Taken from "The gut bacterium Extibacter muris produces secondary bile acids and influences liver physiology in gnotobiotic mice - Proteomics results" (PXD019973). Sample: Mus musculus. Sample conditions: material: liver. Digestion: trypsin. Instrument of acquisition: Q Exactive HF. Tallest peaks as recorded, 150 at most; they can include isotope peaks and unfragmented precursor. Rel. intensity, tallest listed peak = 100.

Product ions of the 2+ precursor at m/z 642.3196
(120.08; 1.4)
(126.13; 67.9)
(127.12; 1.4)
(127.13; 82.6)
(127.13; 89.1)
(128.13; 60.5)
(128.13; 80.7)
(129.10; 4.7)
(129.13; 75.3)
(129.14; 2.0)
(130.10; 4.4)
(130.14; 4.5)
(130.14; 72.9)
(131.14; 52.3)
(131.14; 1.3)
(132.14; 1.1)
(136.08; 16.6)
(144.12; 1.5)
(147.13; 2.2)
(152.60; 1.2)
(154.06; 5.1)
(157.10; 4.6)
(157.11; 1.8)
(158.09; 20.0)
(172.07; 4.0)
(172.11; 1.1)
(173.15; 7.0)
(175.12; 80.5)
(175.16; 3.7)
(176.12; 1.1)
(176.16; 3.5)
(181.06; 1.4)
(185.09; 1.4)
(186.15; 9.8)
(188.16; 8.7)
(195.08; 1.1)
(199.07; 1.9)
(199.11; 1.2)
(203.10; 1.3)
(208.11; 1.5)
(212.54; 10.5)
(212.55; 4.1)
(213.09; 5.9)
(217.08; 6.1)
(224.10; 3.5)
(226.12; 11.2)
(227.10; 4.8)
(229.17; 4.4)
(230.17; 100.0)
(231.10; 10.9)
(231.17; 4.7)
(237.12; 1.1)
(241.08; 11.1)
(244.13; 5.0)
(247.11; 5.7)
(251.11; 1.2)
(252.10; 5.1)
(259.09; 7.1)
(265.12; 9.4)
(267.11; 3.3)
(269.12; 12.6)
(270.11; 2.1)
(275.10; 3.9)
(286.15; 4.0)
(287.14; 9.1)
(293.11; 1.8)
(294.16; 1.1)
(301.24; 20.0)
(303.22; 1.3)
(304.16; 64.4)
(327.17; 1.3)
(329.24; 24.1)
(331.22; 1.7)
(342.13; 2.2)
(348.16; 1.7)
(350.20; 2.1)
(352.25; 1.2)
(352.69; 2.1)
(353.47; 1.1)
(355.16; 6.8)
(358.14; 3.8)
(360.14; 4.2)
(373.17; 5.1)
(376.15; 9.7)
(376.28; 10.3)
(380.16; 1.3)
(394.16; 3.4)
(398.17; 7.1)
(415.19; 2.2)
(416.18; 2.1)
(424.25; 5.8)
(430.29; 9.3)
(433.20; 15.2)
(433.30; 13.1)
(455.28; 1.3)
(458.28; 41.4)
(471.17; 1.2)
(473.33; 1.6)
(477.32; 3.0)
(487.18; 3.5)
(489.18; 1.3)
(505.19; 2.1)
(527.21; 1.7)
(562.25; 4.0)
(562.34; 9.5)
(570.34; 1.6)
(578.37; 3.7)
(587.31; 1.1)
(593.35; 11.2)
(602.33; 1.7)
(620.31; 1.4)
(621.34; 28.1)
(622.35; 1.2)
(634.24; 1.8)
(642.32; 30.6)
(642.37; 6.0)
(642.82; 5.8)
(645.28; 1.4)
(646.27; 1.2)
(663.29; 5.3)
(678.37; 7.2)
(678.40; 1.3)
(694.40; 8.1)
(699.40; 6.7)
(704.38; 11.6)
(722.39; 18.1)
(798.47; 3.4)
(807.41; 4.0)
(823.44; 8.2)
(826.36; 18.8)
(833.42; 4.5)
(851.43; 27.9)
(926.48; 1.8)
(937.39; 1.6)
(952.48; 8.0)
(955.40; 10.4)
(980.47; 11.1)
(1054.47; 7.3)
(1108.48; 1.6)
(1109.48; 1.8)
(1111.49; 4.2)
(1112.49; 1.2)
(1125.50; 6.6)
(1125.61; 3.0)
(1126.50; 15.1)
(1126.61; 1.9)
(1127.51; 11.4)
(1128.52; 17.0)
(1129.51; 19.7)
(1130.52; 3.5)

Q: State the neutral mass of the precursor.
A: In daltons, 1282.625, from (m/z − 1.00728) × 2.

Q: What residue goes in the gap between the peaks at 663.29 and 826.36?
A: Spacing 163.07 -> tyrosine (Y), residue mass 163.06.

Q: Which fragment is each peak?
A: 126.13 tag reporter | 127.12 tag reporter | 127.13 tag reporter | 127.13 tag reporter | 128.13 tag reporter | 128.13 tag reporter | 129.13 tag reporter | 129.14 tag reporter | 130.14 tag reporter | 130.14 tag reporter | 131.14 tag reporter | 131.14 tag reporter | 132.14 tag reporter 13C | 136.08 Imm-Y | 157.11 y1-H2O | 158.09 y1-NH3 | 175.12 y1 | 176.12 y1 13C | 203.10 int. TE-CO | 213.09 int. TE-H2O | 230.17 intact tag | 231.10 int. TE | 231.17 intact tag 13C | 237.12 int. YT-CO | 241.08 int. EE-H2O | 247.11 int. YT-H2O | 259.09 int. EE | 265.12 int. YT | 275.10 int. EY-H2O | 286.15 y2-H2O | 287.14 y2-NH3 | 293.11 int. EY | 301.24 a1 | 304.16 y2 | 329.24 b1 | 342.13 int. TEE-H2O | 360.14 int. TEE | 376.15 int. EYT-H2O | 394.16 int. EYT | 415.19 y3-H2O | 416.18 y3-NH3 | 430.29 a2 | 433.20 y3 | 458.28 b2 | 489.18 int. TEEE | 562.25 y4 | 593.35 a3 | 621.34 b3 | 622.35 b3 13C | 642.32 precursor^2 | 642.82 precursor^2 13C | 645.28 y5-H2O | 646.27 y5-NH3 | 663.29 y5 | 694.40 a4 | 704.38 b4-H2O | 722.39 b4 | 823.44 a5 | 826.36 y6 | 833.42 b5-H2O | 851.43 b5 | 937.39 y7-H2O | 952.48 a6 | 955.40 y7 | 980.47 b6

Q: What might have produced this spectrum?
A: (tmt)-VEYTEEER (confidence 99%)